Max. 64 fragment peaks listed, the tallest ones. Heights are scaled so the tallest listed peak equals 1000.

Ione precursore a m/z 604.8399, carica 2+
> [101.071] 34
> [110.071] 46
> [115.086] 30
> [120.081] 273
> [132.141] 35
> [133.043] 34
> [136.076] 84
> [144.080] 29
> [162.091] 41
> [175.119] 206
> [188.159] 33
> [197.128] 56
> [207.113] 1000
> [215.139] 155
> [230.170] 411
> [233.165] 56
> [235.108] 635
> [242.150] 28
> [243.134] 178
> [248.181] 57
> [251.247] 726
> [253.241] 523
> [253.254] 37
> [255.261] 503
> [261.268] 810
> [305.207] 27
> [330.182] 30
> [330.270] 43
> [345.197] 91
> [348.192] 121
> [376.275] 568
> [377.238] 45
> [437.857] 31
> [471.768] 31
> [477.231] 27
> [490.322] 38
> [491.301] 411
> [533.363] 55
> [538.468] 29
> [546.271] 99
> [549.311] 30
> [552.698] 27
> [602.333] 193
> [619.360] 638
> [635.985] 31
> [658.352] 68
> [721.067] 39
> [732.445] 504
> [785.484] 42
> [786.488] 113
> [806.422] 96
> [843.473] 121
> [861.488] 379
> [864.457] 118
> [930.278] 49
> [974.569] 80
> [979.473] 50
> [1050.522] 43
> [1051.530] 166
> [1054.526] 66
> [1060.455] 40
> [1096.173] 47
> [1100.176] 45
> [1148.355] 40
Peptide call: SFIELQDK[TMT6plex]
Confidence in the match: very high
Modified residues: a TMT 6/10/11-plex tag on K8
Theoretical neutral mass: 1207.6651 Da
Precursor neutral mass: 1207.665 Da
Order taken from the database: S1-F2
Peak annotations: imm(Q) at 101.071; imm(F) at 120.081; a2 at 207.113; int IE-CO at 215.139; whole tag at 230.170; b2 at 235.108; int LQ at 242.150; int IE at 243.134; b3-H2O at 330.182; b3 at 348.192; y1 at 376.275; b4 at 477.231; y2 at 491.301; y3-NH3 at 602.333; y3 at 619.360; y4 at 732.445; y5-H2O at 843.473; y5 at 861.488; y6 at 974.569

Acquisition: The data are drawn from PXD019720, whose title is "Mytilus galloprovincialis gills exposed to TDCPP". Material from Mytilus galloprovincialis was analysed. The sample: run type: fraction series; material: gills; mixed conditions: control, solvent control (acetone) and TDCPP 10 µg/L at 7 and 28 days; extract: high pH reversed-phase peptide fraction; fraction: fraction 3. Cleavage enzyme: trypsin. Mass spectrometer used: LTQ Orbitrap Elite.